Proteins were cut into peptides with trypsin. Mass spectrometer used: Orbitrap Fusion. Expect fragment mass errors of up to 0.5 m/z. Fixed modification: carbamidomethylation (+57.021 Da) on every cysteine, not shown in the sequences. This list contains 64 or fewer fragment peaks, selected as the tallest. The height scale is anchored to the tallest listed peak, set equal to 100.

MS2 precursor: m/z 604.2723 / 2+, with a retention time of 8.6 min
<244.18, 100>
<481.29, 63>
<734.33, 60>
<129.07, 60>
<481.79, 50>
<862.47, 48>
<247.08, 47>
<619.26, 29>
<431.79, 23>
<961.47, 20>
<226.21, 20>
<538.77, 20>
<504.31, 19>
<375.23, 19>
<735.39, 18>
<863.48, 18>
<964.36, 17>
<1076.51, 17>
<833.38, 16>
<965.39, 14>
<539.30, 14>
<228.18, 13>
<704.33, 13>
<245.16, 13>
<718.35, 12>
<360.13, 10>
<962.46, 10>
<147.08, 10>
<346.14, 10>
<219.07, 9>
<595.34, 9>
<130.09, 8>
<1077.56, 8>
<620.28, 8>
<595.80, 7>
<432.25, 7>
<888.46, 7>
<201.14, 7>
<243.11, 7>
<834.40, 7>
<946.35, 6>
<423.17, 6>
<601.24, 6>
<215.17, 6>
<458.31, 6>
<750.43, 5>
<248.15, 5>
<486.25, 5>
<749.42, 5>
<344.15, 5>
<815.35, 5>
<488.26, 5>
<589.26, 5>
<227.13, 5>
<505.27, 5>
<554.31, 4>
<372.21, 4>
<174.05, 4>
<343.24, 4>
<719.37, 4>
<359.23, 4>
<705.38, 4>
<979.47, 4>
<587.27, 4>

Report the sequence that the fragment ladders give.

The neutral mass of the precursor (m/z 604.2723, 2+) is 1206.530 Da.

y ladder as read from the C-terminus, with water plus a proton (19.018) as the base:
y1 147.08: +128.06 = K/Q
y2 244.18: +97.10 = P
y3 375.23: +131.05 = M
y4 504.31: +129.08 = E
y5 619.26: +114.95 = D
y6 734.33: +115.07 = D
y7 862.47: +128.14 = K/Q
y8 961.47: +99.00 = V
y9 1076.51: +115.04 = D
Last y ion to whole peptide (MH+): 131.03 = M

The b ions, taken from the N-terminus, build up from a proton (1.007):
b2 247.08: +246.07 = perhaps D + M, or F + V, or M(+15.99) + V (order unknown)
b3 346.14: +99.06 = V
b5 589.26: +243.12 = perhaps D + K/Q, or E + N, or G + W, or R + S (order unknown)
b6 704.33: +115.07 = D
b7 833.38: +129.05 = E
b8 964.36: +130.98 = M
Whole peptide (MH+, less water) minus the last b ion: 225.17 = perhaps K/Q + P (order unknown)

The peptide MDVKDDEMPK is the match, with a theoretical mass of 1206.526 Da. The masses do not tell K from Q, so that choice is not read from the ladders.

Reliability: secure
Matched peaks: y2 at 244.18 | y8^2+ at 481.29 | y6 at 734.33 | y1-18 at 129.07 | y7 at 862.47 | b2 at 247.08 | y5 at 619.26 | y7^2+ at 431.79 | y8 at 961.47 | y2-18 at 226.21 | y9^2+ at 538.77 | y4 at 504.31 | y3 at 375.23 | y6 13C at 735.39 | y7 13C at 863.48 | b8 at 964.36 | y9 at 1076.51 | b7 at 833.38 | b6 at 704.33 | y8 13C at 962.46 | y1 at 147.08 | b3 at 346.14 | a2 at 219.07 | precursor-18^2+ at 595.34 | y9 13C at 1077.56 | y5 13C at 620.28 | b7 13C at 834.40 | b8-18 at 946.35 | y5-18 at 601.24 | y4-18 at 486.25 | b7-18 at 815.35 | b5 at 589.26 | y4 13C at 505.27 | b6 13C at 705.38